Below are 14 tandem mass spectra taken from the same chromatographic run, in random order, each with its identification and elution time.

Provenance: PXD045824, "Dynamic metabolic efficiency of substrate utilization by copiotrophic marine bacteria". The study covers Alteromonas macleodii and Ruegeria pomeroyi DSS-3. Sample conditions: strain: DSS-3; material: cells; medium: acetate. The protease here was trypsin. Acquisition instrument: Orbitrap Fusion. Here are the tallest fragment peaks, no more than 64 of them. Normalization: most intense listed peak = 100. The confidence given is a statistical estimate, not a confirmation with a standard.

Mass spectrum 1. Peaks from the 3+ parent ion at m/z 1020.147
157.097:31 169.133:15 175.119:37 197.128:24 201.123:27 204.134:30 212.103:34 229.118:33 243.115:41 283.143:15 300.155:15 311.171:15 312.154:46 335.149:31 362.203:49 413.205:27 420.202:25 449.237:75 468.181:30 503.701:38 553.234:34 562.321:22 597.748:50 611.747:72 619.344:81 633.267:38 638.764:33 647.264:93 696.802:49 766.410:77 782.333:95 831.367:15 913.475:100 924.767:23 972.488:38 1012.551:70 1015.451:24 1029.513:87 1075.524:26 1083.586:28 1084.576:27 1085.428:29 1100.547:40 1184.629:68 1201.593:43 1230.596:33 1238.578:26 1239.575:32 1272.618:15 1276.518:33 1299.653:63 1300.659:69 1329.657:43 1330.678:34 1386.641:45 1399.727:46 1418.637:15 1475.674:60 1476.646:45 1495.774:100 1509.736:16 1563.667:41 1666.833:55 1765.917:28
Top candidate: GVMPMHC[Carbamidomethyl]SANHAVGNPVDTAVFFGLSGTGK (firm, 99%)
Peak labels: b2 157.097; int PV-CO 169.133; int PV 197.128; int LS 201.123; y2 204.134; int NP 212.103; int NPV 311.171; int PVD 312.154; y4 362.203; int PVDT 413.205; y5 449.237; y6 562.321; b11^2 611.747; y7 619.344; b12-NH3^2 638.764; b12^2 647.264; b13^2 696.802; y8 766.410; b15^2 782.333; y9 913.475; y10 1012.551; b20-NH3^2 1015.451; y11 1083.586; b10 1085.428; y12 1184.629; b12-NH3 1276.518; y13 1299.653; y13 iso1 1300.659; y15 1495.774; b15 1563.667; y17 1666.833; y18 1765.917
Apparently also in the isolation window: DISTFGGC[Carbamidomethyl]TAGPAAALENMR, charge 2, m/z 1019.97; its peaks: y1 175.119; b2 229.118; y3 420.202; y9 972.488; y10 1029.513; y11 1100.547; y12 1201.593; y15 1475.674
Eluted at 108.6 min

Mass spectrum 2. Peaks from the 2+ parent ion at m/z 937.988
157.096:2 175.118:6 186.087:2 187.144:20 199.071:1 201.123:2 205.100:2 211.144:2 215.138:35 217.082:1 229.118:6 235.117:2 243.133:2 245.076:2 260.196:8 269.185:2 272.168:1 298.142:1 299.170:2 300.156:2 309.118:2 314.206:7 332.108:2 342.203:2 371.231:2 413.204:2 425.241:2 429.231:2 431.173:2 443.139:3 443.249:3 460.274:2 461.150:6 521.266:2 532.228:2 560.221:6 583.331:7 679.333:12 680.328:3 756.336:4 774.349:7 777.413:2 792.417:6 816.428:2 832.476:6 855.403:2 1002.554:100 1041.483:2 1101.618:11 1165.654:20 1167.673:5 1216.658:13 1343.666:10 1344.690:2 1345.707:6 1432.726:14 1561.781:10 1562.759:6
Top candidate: TLVESEDVPIISATGSTR (firm, 99%)
Peak labels: y1 175.118; a2 187.144; int ES-H2O 199.071; int IS 201.123; int PI 211.144; b2 215.138; int ES 217.082; int VE 229.118; int ED 245.076; b3 314.206; int SED 332.108; int LVE 342.203; b4-H2O 425.241; int LVES 429.231; int SEDV 431.173; b4 443.249; int ESED 461.150; y5 521.266; y7 679.333; b7-H2O 756.336; b7 774.349; y8 792.417; b8-H2O 855.403; y10 1002.554; y11 1101.618; y12 1216.658; y14 1432.726
Apparently also in the isolation window: LEGASSYPHVTSALAELK, charge 2, m/z 936.99; its peaks: b2 243.133; y2 260.196; b3 300.156; y4 460.274; y8 832.476; y11 1165.654
Eluted at 92.3 min

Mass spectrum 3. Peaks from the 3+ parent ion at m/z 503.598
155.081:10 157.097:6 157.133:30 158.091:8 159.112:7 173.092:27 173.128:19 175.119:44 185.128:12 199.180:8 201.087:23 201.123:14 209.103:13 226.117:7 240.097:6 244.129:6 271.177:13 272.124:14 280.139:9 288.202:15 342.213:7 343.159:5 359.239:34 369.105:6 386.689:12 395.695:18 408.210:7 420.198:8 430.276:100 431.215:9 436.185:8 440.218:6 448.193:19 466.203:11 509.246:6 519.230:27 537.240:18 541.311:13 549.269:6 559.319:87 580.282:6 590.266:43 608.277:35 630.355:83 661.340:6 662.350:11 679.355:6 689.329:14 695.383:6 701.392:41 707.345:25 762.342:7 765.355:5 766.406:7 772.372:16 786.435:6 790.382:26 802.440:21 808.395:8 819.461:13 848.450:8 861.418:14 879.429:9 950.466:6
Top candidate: EQAHAAVTAAEAALR (firm, 99%)
Peak labels: int TA-H2O 155.081; int AL-CO 157.133; y1-NH3 158.091; int TA 173.092; int VT-CO 173.128; y1 175.119; int AL 185.128; int AE 201.087; int VT 201.123; int AH 209.103; int TAA-H2O 226.117; b2-H2O 240.097; int TAA 244.129; y2-NH3 271.177; int AAE 272.124; int AHA 280.139; y2 288.202; y3-NH3 342.213; int AAEA 343.159; y3 359.239; b8-H2O^2 395.695; y4 430.276; b9-H2O^2 431.215; b9^2 440.218; b4-H2O 448.193; b4 466.203; a5 509.246; b5-H2O 519.230; b5 537.240; y5-H2O 541.311; y5 559.319; a6 580.282; b6-H2O 590.266; b6 608.277; y6 630.355; a7 679.355; b7-H2O 689.329; y7 701.392; b7 707.345; b8-H2O 790.382; y8 802.440; b8 808.395; b9-H2O 861.418; b9 879.429; b10 950.466
Eluted at 73.1 min

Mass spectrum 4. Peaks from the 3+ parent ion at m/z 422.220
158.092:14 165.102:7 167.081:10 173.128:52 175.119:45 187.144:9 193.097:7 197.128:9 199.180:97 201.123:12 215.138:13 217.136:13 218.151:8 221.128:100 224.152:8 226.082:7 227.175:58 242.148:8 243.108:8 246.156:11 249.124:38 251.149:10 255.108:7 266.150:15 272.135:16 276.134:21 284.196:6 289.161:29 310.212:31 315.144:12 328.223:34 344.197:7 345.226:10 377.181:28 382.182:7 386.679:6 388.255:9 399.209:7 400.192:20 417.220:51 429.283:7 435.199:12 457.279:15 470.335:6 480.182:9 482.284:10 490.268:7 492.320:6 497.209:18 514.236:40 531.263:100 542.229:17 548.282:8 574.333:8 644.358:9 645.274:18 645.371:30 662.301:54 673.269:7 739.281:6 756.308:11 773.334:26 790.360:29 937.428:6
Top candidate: IITFQMNQNR (firm, 99%)
Peak labels: y1-NH3 158.092; y1 175.119; int IT-CO 187.144; int IT-H2O 197.128; a2 199.180; int IT 215.138; int TF-CO 221.128; b2 227.175; int NQ 243.108; int TF 249.124; y2-NH3 272.135; int FQ 276.134; y2 289.161; b3-H2O 310.212; b3 328.223; int TFQ 377.181; y3-H2O 399.209; y3-NH3 400.192; y3 417.220; b4-H2O 457.279; int ITFQ 490.268; y4-NH3 514.236; y4 531.263; y5-NH3 645.274; y5 662.301; y6-NH3 773.334; y6 790.360; y7 937.428
Eluted at 77.9 min

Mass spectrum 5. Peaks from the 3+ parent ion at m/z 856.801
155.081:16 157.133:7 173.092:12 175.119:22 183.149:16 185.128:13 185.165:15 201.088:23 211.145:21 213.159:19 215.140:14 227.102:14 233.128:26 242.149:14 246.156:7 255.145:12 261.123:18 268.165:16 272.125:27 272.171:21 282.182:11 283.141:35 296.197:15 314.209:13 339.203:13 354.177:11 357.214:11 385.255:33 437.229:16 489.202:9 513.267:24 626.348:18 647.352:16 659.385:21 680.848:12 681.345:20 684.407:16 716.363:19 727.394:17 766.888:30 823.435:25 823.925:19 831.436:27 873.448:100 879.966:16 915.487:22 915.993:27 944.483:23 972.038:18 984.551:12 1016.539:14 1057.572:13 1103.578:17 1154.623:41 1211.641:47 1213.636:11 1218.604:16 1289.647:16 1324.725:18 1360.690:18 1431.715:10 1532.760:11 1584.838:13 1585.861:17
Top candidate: VLTIGFAPGQPYLGPLAPEFDIPR (firm, 99%)
Peak labels: y1 175.119; a2 185.165; b2 213.159; y2-NH3 255.145; int LGP 268.165; y2 272.171; int PLA 282.182; int PGQ 283.141; b3-H2O 296.197; b3 314.209; int GPLA 339.203; int APGQ 354.177; y3 385.255; y7^2 437.229; y5 647.352; b7-H2O 684.407; y7 873.448; y8 944.483; b10 984.551; y9 1057.572; y10 1154.623; y11 1211.641; y12 1324.725; y14 1584.838
Apparently also in the isolation window: AEALGAITPDSTGGAAVLALLTAAADSGKGDTAAAVAR, charge 4, m/z 856.95; its peaks: b2 201.088; y2 246.156; b3 272.125; b6 513.267; b7 626.348; y7 659.385; b8 727.394; y9 831.436; y12 1103.578; y13 1218.604; y14 1289.647; y15 1360.690; y16 1431.715; y17 1532.760
Eluted at 138.1 min

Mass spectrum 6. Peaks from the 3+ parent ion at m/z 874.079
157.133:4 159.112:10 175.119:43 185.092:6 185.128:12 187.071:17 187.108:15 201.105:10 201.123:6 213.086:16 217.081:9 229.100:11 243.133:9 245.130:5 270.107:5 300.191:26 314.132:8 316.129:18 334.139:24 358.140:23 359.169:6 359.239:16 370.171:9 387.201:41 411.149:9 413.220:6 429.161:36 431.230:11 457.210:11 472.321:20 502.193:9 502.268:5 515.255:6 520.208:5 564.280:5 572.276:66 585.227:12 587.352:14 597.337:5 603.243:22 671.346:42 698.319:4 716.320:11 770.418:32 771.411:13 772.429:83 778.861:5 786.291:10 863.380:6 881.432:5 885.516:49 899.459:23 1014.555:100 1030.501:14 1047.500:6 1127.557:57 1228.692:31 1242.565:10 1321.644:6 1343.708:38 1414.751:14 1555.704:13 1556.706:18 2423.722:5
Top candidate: SVIMLAESYAPDTDPMEVVGQPDR (firm, 99%)
Peak labels: a2 159.112; y1 175.119; b2 187.108; b3 300.191; int PDT 314.132; int PME 358.140; y3-NH3 370.171; y3 387.201; b4-H2O 413.220; int PDTD 429.161; b4 431.230; int PMEV 457.210; y4 515.255; y10^2 564.280; y5 572.276; b6-H2O 597.337; y6 671.346; y7 770.418; y8-H2O 881.432; y8 899.459; y9 1030.501; b10-H2O 1047.500; y10 1127.557; y11 1242.565; y14 1555.704; y14 iso1 1556.706
Apparently also in the isolation window: EGFADTIELGQDIALR, charge 2, m/z 874.45; its peaks: b2 187.071; b3 334.139; y3 359.239; y4 472.321; y5 587.352; y7 772.429; b8 863.380; y8 885.516; y9 1014.555; y11 1228.692; y12 1343.708; y13 1414.751
Eluted at 118.3 min

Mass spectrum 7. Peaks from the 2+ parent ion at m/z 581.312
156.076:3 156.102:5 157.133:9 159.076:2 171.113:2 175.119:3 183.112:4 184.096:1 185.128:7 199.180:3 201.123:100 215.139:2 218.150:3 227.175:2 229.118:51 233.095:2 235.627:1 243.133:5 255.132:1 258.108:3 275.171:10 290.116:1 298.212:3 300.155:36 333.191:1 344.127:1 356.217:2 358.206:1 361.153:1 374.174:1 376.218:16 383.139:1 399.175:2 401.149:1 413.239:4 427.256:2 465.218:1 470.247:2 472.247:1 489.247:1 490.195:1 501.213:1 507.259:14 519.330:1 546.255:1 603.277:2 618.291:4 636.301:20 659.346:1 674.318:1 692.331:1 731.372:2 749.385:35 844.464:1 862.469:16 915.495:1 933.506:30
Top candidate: DIALLEMTGAK (firm, 99%)
Peak labels: int IA-CO 157.133; int TG 159.076; int IA 185.128; int LL-CO 199.180; a2 201.123; int LE-CO 215.139; y2 218.150; int LL 227.175; b2 229.118; int MT 233.095; int LE 243.133; y3 275.171; int MTG 290.116; int IAL 298.212; b3 300.155; int LLE 356.217; y4-H2O 358.206; int MTGA 361.153; int LEM 374.174; y4 376.218; b4 413.239; int ALLE 427.256; y5-H2O 489.247; y5 507.259; y6-H2O 618.291; y6 636.301; y7-H2O 731.372; y7 749.385; y8-H2O 844.464; y8 862.469; y9-H2O 915.495; y9 933.506
Eluted at 103.3 min

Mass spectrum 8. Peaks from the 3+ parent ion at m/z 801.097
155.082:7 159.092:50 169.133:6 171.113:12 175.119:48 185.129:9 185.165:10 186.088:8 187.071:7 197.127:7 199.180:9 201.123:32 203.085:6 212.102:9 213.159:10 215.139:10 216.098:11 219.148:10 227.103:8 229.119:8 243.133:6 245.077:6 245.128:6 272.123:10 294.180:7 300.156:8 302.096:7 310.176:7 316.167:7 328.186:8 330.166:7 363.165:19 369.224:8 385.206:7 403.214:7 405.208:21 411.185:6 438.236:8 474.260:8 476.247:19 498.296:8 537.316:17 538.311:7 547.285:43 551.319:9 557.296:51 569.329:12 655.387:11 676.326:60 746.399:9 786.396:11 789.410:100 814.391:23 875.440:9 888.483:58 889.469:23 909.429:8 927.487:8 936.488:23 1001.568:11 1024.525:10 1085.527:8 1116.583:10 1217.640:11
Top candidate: ISTTLALADLGQTDLVIEAATER (firm, 99%)
Peak labels: int LG 171.113; y1 175.119; int LA 185.129; int LV-CO 185.165; int GQ 186.088; int AD 187.071; int TL-H2O 197.127; b2 201.123; int LV 213.159; int TL 215.139; int DL 229.119; int IE 243.133; int EAA 272.123; int LAD 300.156; int DLV 328.186; int TDL 330.166; b4-H2O 385.206; b4 403.214; y3 405.208; y4 476.247; b5-H2O 498.296; y5 547.285; b6-H2O 569.329; y6 676.326; y7 789.410; y8 888.483; y9 1001.568; y10 1116.583; y11 1217.640
Eluted at 134.4 min

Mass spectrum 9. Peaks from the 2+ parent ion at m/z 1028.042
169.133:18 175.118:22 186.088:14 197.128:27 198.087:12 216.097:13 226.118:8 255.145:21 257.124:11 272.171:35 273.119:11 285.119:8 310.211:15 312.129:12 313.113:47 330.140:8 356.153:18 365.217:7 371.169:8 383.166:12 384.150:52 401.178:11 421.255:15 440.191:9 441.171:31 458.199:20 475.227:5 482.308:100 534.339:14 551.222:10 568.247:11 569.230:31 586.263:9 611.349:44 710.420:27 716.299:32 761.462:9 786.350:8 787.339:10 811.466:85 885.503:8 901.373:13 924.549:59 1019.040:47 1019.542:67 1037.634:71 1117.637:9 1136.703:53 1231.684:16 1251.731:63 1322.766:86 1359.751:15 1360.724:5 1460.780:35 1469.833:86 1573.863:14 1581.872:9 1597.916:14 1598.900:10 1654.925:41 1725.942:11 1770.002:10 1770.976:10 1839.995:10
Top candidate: QSGGAGQFADVLLTVEPLPR (firm, 99%)
Peak labels: y1 175.118; int GQ 186.088; b2-H2O 198.087; b2 216.097; y2-NH3 255.145; int AGQ 257.124; y2 272.171; b3 273.119; b4-H2O 312.129; b4-NH3 313.113; b4 330.140; b5-H2O 383.166; b5-NH3 384.150; b5 401.178; b6-H2O 440.191; b6-NH3 441.171; b6 458.199; y4 482.308; b7-H2O 568.247; b7-NH3 569.230; b7 586.263; y5 611.349; y6 710.420; b8-NH3 716.299; b9-H2O 786.350; b9-NH3 787.339; y7 811.466; b10-H2O 901.373; y8 924.549; precursor-H2O^2 1019.040; precursor-NH3^2 1019.542; y9 1037.634; y10 1136.703; y11 1251.731; y12 1322.766; y13 1469.833; y15 1654.925; y16 1725.942; y18 1839.995
Eluted at 125.7 min

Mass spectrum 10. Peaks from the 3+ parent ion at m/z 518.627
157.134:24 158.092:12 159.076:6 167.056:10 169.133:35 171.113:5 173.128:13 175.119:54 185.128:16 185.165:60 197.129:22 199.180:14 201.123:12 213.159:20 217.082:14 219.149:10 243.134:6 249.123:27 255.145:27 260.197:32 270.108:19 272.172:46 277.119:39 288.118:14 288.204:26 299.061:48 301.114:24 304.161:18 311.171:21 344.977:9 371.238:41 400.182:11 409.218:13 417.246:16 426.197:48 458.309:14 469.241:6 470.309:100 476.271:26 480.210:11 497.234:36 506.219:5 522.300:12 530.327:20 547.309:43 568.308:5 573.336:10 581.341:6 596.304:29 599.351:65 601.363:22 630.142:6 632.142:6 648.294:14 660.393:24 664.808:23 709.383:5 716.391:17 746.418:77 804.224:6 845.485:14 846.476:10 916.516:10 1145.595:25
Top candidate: VLPVNDAVFEVVPR (firm, 99%)
Peak labels: y1-NH3 158.092; y1 175.119; a2 185.165; b2 213.159; y2-NH3 255.145; y2 272.172; int NDA 301.114; int PVN 311.171; y3 371.238; int VNDA 400.182; int PVND 426.197; y4 470.309; int PVNDA 497.234; y5-H2O 581.341; int PVNDAV 596.304; y5 599.351; b7 709.383; y6 746.418; y7 845.485; y8 916.516; y10 1145.595
Eluted at 111.1 min

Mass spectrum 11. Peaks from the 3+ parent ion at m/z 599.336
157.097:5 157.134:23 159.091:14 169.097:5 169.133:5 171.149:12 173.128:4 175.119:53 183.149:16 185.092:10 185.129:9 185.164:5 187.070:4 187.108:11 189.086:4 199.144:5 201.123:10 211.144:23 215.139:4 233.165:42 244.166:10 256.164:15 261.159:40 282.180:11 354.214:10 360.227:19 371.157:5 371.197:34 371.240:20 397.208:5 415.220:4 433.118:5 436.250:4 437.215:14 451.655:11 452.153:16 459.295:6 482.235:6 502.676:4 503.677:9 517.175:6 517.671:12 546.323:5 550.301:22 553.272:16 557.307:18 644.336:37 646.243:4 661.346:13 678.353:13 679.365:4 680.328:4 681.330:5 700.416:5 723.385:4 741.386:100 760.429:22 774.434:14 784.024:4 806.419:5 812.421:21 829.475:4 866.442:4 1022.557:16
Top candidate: LFVVSLDPLAPSGEPVR (firm, 99%)
Peak labels: int PS-CO 157.097; int LA-CO 157.134; int AP 169.097; int VV-CO 171.149; int SL-CO 173.128; y1 175.119; int PL-CO 183.149; int PS 185.092; int LA 185.129; int GE 187.070; int VS 187.108; int VV 199.144; int SL 201.123; int PL 211.144; a2 233.165; b2 261.159; int PLA 282.180; y3-NH3 354.214; b3 360.227; int PSGE 371.157; y7^2 371.197; y3 371.240; int DPLA 397.208; int VSLD 415.220; b4 459.295; b5 546.323; y5 557.307; y6 644.336; y7-H2O 723.385; y7 741.386; b7 774.434; y8 812.421; y10 1022.557
Eluted at 122.2 min

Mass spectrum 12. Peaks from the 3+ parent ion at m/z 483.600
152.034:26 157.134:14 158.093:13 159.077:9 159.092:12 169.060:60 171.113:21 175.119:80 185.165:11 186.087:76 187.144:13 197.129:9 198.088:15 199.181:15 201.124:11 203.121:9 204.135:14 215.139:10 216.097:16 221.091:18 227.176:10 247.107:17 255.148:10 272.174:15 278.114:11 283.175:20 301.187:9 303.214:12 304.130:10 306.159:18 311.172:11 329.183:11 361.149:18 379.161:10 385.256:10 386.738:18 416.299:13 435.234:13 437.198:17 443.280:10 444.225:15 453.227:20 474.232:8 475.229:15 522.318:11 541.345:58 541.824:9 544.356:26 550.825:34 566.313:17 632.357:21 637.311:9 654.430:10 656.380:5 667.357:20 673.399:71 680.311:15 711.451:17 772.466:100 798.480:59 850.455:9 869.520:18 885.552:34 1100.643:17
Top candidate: GQYGGTIVEQLKR (firm, 99%)
Peak labels: a2 158.093; int GT 159.077; b2-NH3 169.060; y1 175.119; b2 186.087; int TI-CO 187.144; int TI-H2O 197.129; int GGT-H2O 198.088; int TI 215.139; int GGT 216.097; int YG 221.091; int YGG 278.114; y2 303.214; int GGTI 329.183; int YGGT 379.161; y6^2 386.738; y3 416.299; y7^2 443.280; y9^2 522.318; y10-H2O^2 541.824; y4 544.356; y10^2 550.825; y11^2 632.357; y5 673.399; y6 772.466; y7 885.552; y10 1100.643
Eluted at 72.2 min

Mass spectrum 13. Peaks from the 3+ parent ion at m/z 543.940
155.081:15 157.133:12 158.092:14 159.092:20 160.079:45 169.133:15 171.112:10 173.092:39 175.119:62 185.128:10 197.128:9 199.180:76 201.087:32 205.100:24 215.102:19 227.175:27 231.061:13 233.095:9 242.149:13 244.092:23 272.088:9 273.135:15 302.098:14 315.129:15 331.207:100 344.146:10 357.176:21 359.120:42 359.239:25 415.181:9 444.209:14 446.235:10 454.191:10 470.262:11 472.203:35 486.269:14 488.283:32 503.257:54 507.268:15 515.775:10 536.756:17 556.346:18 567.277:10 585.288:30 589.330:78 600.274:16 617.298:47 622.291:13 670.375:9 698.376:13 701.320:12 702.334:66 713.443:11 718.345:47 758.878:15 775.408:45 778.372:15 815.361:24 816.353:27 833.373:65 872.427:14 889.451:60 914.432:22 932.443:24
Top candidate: LLDDAGIVDTNGDGVR (firm, 99%)
Peak labels: y1-NH3 158.092; int GI 171.112; y1 175.119; a2 199.180; int VD 215.102; b2 227.175; int DD 231.061; int AGI 242.149; int DAG 244.092; int DDA 302.098; y3 331.207; int LDD 344.146; int DAGI 357.176; int DDAG 359.120; int LDDA 415.181; y4 446.235; y5 503.257; b6-H2O 567.277; b6 585.288; y6-NH3 600.274; y6 617.298; a7 670.375; b7 698.376; y7-NH3 701.320; y7 718.345; y8-H2O 815.361; y8-NH3 816.353; y8 833.373; y9-H2O 914.432; y9 932.443
Eluted at 81.2 min

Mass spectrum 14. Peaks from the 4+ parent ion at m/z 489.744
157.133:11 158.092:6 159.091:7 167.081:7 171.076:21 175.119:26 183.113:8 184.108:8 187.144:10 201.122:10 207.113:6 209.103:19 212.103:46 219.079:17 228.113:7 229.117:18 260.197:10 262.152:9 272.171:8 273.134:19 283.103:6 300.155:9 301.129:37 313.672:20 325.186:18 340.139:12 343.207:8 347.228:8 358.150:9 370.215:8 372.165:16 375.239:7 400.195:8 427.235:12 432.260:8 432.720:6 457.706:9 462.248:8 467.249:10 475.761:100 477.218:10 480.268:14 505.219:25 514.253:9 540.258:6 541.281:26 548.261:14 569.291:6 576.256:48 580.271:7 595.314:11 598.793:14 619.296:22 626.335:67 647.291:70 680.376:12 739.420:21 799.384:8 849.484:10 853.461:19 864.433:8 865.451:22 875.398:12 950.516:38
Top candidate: HYGFAALDMPNLHGGLSR (firm, 99%)
Peak labels: y1-NH3 158.092; y1 175.119; int LS-H2O 183.113; int PN-CO 184.108; int LS 201.122; int PN 212.103; int LD 229.117; y2 262.152; a2 273.134; int ALD 300.155; b2 301.129; y6^2 313.672; int PNL 325.186; b3-H2O 340.139; b3 358.150; y7^2 370.215; y3 375.239; y8^2 427.235; y4 432.260; int PNLH 462.248; y9-NH3^2 467.249; y9^2 475.761; b4 505.219; y10^2 541.281; a5 548.261; b5 576.256; y11^2 598.793; a6 619.296; y6 626.335; b6 647.291; y7 739.420; y8 853.461; b8 875.398; y9 950.516
Apparently also in the isolation window: AHYPAATTLLDGFDHAPR, charge 4, m/z 489.00; its peaks: b2 209.103; y2 272.171; y3 343.207; b3 372.165; y4 480.268; b5 540.258; y7 799.384
Eluted at 98.9 min